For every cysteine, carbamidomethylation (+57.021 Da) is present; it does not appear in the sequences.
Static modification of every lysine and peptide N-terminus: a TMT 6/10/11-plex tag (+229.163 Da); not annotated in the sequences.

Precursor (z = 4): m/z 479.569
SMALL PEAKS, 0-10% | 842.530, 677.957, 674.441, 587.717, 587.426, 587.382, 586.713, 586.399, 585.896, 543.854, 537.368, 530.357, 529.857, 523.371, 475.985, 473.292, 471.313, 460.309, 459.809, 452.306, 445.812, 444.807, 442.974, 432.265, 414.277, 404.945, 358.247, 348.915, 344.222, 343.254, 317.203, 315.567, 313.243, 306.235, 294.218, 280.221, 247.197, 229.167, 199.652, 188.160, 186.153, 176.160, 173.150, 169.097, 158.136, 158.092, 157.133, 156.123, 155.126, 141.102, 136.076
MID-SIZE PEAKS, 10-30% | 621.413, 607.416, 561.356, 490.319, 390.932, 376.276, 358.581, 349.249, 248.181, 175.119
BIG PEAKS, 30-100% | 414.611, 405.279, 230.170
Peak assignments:
y1	376.276
y2	490.319
y3	561.356
y4	674.441
y6	842.530
b1	587.426
b1^2	294.218
b2^3	315.567
b3^2	537.368
b3^3	358.581
b4^2	585.896
b4^3	390.932
b5^2	621.413
b5^3	414.611
b6^2	677.957
b6^3	452.306
b7^3	475.985
y2-17	473.292
intact tag	230.170
b4^2 13C	586.399
Peptide call: KKEPALANK [0.99]
Modified residues: only the fixed ones | Formula: C76[13C]16H159N17[15N]4O21 | Calculated mass: 1914.2438 Da | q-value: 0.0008 | Organism: Emiliania huxleyi | Neutral mass: 1914.247 Da

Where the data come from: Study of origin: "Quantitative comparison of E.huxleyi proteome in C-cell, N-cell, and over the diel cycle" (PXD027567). The origin of the sample is Emiliania huxleyi. The protein sample was treated with trypsin for digestion. Fragmentation was carried out by HCD, with Q Exactive HF as the instrument.